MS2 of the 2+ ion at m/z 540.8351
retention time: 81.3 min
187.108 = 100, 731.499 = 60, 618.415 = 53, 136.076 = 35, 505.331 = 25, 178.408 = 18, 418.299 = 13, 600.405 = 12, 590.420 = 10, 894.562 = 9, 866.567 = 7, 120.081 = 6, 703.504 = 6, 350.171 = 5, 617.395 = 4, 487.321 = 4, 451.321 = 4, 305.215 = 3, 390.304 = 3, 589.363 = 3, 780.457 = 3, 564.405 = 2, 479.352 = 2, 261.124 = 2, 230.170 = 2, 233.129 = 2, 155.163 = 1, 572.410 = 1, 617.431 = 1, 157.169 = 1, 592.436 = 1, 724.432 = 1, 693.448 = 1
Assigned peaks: 187.108 y2+, 350.171 y3+, 418.299 b1+, 505.331 b2+, 618.415 b3+, 731.499 b4+, 894.562 b5+, 487.321 b2-H2O+, 600.405 b3-H2O+, 390.304 a1+, 590.420 a3+, 703.504 a4+, 866.567 a5+, 233.129 int(YP-CO), 261.124 int(YP), 136.076 imm Y, 305.215 cleaved tag
Suggested sequence: [TMTpro]-LSILYPA - 80%; else [TMTpro]-LSLLYPA - 15%
Leucine and isoleucine cannot be told apart here.
Observed mass: 1079.656 Da

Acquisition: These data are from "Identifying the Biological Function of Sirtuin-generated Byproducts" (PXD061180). Species of origin: Homo sapiens. Peptides were produced with trypsin as the protease. Instrument = Orbitrap Fusion Lumos; fragmentation = HCD.